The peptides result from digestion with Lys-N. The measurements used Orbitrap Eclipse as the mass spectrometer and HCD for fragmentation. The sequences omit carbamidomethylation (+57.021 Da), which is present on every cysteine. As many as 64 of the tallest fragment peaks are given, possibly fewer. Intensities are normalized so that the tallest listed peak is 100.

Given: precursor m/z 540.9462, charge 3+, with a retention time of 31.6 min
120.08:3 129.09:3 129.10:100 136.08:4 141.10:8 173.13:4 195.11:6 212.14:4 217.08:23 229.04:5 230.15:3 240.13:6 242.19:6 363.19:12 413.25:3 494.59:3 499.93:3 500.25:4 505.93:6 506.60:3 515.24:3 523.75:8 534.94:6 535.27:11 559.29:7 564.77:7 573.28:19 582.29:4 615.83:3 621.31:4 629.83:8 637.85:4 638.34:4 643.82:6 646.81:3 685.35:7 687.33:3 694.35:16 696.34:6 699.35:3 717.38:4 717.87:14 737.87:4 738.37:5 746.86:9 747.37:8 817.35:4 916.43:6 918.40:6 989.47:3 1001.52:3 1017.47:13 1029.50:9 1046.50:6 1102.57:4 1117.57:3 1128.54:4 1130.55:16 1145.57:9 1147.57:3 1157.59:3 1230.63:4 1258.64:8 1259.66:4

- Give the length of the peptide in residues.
  Its length is 14 residues.

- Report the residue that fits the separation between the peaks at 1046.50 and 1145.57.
  Observed difference: 99.07. Matching residue: valine (V). Residue mass: 99.07.

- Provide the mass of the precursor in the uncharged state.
  The neutral mass is 1619.817 Da, from (m/z − 1.00728) × 3.

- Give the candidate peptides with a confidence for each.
  1) KTVEMRDGEVIKES, 0.99

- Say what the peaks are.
  217.08 -> y2-H2O+, 573.28 -> b10++, 363.19 -> y3+, 535.27 -> p-NH3+++, 1145.57 -> b10+, 523.75 -> b9++, 629.83 -> b11++, 1258.64 -> b11+, 564.77 -> b10-NH3++, 696.34 -> y12++, 534.94 -> p-H2O+++, 1046.50 -> b9+, 738.37 -> y13-H2O++ iso1, 1128.54 -> b10-NH3+, 582.29 -> y10++, 737.87 -> y13-H2O++, 212.14 -> b2-H2O+, 621.31 -> b11-NH3++, 515.24 -> b9-NH3++, 646.81 -> y11++, 1117.57 -> a10+, 687.33 -> y12-H2O++, 230.15 -> b2+